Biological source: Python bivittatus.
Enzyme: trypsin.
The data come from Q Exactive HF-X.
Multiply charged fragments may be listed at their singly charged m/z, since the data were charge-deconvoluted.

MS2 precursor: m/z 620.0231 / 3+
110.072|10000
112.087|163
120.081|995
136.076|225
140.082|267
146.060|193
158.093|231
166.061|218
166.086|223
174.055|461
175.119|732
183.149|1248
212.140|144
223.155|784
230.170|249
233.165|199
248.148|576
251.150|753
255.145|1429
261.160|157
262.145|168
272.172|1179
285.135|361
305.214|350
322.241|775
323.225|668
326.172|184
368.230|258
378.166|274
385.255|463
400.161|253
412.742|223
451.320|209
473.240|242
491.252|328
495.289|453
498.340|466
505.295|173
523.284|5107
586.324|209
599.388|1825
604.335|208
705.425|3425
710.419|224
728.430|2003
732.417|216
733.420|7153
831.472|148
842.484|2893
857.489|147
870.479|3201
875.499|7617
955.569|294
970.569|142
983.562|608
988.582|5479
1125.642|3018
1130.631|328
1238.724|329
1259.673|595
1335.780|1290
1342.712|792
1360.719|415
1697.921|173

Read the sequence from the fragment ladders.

The precursor m/z of 620.0231 at charge 3+ translates to a neutral mass of 1857.047 Da.

y-ion ladder, read starting at the C-terminus, from H2O plus a proton (19.018):
y1 175.119: +156.101 = R
y2 272.172: +97.053 = P
y3 385.255: +113.083 = L/I
y4 498.340: +113.085 = L/I
y5 599.388: +101.048 = T
y6 728.430: +129.042 = E
y7 875.499: +147.069 = F
y8 988.582: +113.083 = L/I
y9 1125.642: +137.060 = H
y10 1238.724: +113.082 = L/I
y11 1335.780: +97.056 = P
What is left from the last y ion to MH+: 522.27 = a gap that could be A + M(+15.99), or M + S, after taking off the terminal +304.21

b series, reading in from the N-terminus, initial value a proton (1.007):
b? 523.284: +522.277 = a gap that could be A + M(+15.99), or M + S, after taking off the terminal +304.21
b? 733.420: +210.136 = a gap that could be L/I + P
b? 870.479: +137.059 = H
b? 983.562: +113.083 = L/I
b? 1130.631: +147.069 = F
b? 1259.673: +129.042 = E
b? 1360.719: +101.046 = T

Result: [522.277 Da]PLHLFETLLPR, incomplete where a mass is shown. Leu and Ile weigh the same, so both are written L.

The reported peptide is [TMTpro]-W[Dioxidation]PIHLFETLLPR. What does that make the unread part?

522.277 = [TMTpro]-W[Dioxidation] (calculated 522.276)
Peptide mass: 1857.047 Da (calculated).

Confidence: 90%
Peak assignments: 110.072 -> imm H, 112.087 -> imm R-NH3, 120.081 -> imm F, 158.093 -> y(1)-NH3, 175.119 -> y(1), 223.155 -> int(IH-CO), 233.165 -> int(LF-CO), 251.150 -> int(IH), 255.145 -> y(2)-NH3, 261.160 -> int(LF), 272.172 -> y(2), 305.214 -> intact tag, 368.230 -> y(3)-NH3, 378.166 -> int(FET), 385.255 -> y(3), 491.252 -> int(LFET), 495.289 -> a(1), 498.340 -> y(4), 523.284 -> b(1), 599.388 -> y(5), 705.425 -> a(3), 710.419 -> y(6)-H2O, 728.430 -> y(6), 733.420 -> b(3), 842.484 -> a(4), 857.489 -> y(7)-H2O, 870.479 -> b(4), 875.499 -> y(7), 955.569 -> a(5), 970.569 -> y(8)-H2O, 983.562 -> b(5), 988.582 -> y(8), 1125.642 -> y(9), 1130.631 -> b(6), 1238.724 -> y(10), 1259.673 -> b(7), 1335.780 -> y(11), 1342.712 -> b(8)-H2O, 1360.719 -> b(8)